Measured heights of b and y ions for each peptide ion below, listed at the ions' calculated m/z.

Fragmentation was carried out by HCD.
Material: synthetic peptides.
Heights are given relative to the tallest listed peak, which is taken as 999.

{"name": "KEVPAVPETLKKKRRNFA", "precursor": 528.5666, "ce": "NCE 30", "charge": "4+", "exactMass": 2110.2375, "msms": {"227.637": [11, "b4++"], "258.145": [12, "b2"], "263.155": [6, "b5++"], "312.689": [4, "b6++"], "357.213": [68, "b3"], "387.584": [4, "y9+++"], "421.267": [20, "y10+++"], "460.283": [4, "y7++"], "464.281": [5, "y11+++"], "496.632": [999, "y12+++"], "524.330": [46, "y8++"], "525.303": [563, "b5"], "529.654": [37, "y13+++"], "580.872": [27, "y9++"], "585.684": [94, "y15+++"], "618.707": [12, "y16+++"], "624.372": [203, "b6"], "631.396": [144, "y10++"], "695.917": [128, "y11++"], "744.444": [931, "y12++"], "793.978": [16, "y13++"], "829.497": [14, "y14++"], "850.467": [5, "b8"], "878.023": [17, "y15++"]}}

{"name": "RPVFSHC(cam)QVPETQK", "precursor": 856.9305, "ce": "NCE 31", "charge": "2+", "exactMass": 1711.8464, "msms": {"147.113": [64, "y1"], "254.161": [13, "b2"], "275.171": [94, "y2"], "353.230": [29, "b3"], "376.219": [292, "y3"], "442.713": [77, "b7++"], "500.298": [33, "b4"], "505.262": [38, "y4"], "506.743": [442, "b8++"], "556.277": [330, "b9++"], "587.330": [40, "b5"], "602.314": [877, "y5"], "604.803": [29, "b10++"], "669.325": [108, "b11++"], "701.383": [69, "y6"], "719.848": [40, "b12++"], "724.389": [122, "b6"], "778.880": [16, "y13++"], "783.878": [48, "b13++"], "829.441": [18, "y7"], "884.420": [80, "b7"], "989.472": [34, "y8"], "1012.478": [223, "b8"], "1111.547": [999, "b9"], "1208.599": [19, "b10"], "1337.642": [207, "b11"], "1438.690": [68, "b12"], "1556.753": [22, "y13"], "1566.748": [15, "b13"]}}

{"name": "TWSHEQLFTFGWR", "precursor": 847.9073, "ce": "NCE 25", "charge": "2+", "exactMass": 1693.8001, "msms": {"175.119": [109, "y1"], "288.134": [112, "b2"], "418.220": [96, "y3"], "512.225": [109, "b4"], "565.288": [104, "y4"], "641.268": [208, "b5"], "660.828": [518, "y10++"], "666.336": [183, "y5"], "704.344": [999, "y11++"], "769.326": [141, "b6"], "797.383": [97, "y12++"], "813.404": [261, "y6"], "882.410": [139, "b7"], "926.488": [178, "y7"], "1029.479": [191, "b8"], "1054.547": [338, "y8"], "1183.589": [380, "y9"], "1320.648": [97, "y10"], "1407.680": [232, "y11"]}}

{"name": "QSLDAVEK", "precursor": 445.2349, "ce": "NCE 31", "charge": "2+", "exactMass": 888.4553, "msms": {"147.113": [471, "y1"], "216.098": [54, "b2"], "276.155": [542, "y2"], "329.182": [8, "b3"], "337.690": [41, "y6++"], "375.224": [271, "y3"], "446.261": [566, "y4"], "515.246": [8, "b5"], "561.288": [999, "y5"], "674.372": [316, "y6"], "761.404": [198, "y7"]}}

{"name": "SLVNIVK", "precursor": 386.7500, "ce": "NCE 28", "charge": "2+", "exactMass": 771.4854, "msms": {"147.113": [80, "y1"], "201.123": [263, "b2"], "246.181": [159, "y2"], "286.692": [12, "y5++"], "300.192": [13, "b3"], "343.234": [22, "y6++"], "359.265": [64, "y3"], "414.235": [16, "b4"], "473.308": [216, "y4"], "527.319": [10, "b5"], "572.377": [999, "y5"], "685.461": [46, "y6"]}}

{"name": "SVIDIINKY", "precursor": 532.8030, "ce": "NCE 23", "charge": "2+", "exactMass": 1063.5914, "msms": {"182.081": [238, "y1"], "187.108": [999, "b2"], "300.192": [232, "b3"], "310.176": [100, "y2"], "325.697": [9, "y5++"], "383.211": [1, "y6++"], "415.219": [193, "b4"], "424.219": [205, "y3"], "439.753": [603, "y7++"], "442.266": [86, "b8++"], "489.287": [17, "y8++"], "528.303": [145, "b5"], "537.303": [274, "y4"], "641.387": [55, "b6"], "650.387": [134, "y5"], "755.430": [26, "b7"], "765.414": [391, "y6"], "878.498": [641, "y7"], "883.525": [58, "b8"], "977.567": [4, "y8"]}}

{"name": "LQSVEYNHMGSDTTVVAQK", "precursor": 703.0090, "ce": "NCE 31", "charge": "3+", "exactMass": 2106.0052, "msms": {"147.113": [297, "y1"], "242.150": [999, "b2"], "275.171": [245, "y2"], "329.182": [194, "b3"], "346.208": [674, "y3"], "445.277": [375, "y4"], "544.345": [88, "y5"], "637.314": [182, "y12++"], "645.393": [70, "y6"], "694.335": [324, "y13++"], "746.441": [160, "y7"], "775.867": [188, "y14++"], "831.875": [155, "b15++"], "840.388": [312, "y15++"], "889.923": [221, "y16++"], "933.439": [891, "y17++"], "948.500": [79, "y9"], "1005.521": [547, "y10"], "1136.562": [308, "y11"], "1273.620": [98, "y12"]}}

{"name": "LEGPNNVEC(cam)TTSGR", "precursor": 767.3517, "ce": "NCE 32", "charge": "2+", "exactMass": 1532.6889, "msms": {"175.119": [33, "y1"], "232.140": [74, "y2"], "243.134": [93, "b2"], "300.155": [44, "b3"], "319.172": [122, "y3"], "420.220": [108, "y4"], "511.251": [30, "b5"], "521.268": [148, "y5"], "569.251": [10, "y10++"], "617.778": [266, "y11++"], "625.294": [17, "b6"], "646.288": [306, "y12++"], "681.298": [391, "y6"], "710.810": [26, "y13++"], "724.362": [24, "b7"], "810.341": [999, "y7"], "853.405": [6, "b8"], "909.409": [304, "y8"], "1023.452": [219, "y9"], "1137.495": [119, "y10"], "1234.548": [56, "y11"], "1291.570": [169, "y12"], "1420.612": [11, "y13"]}}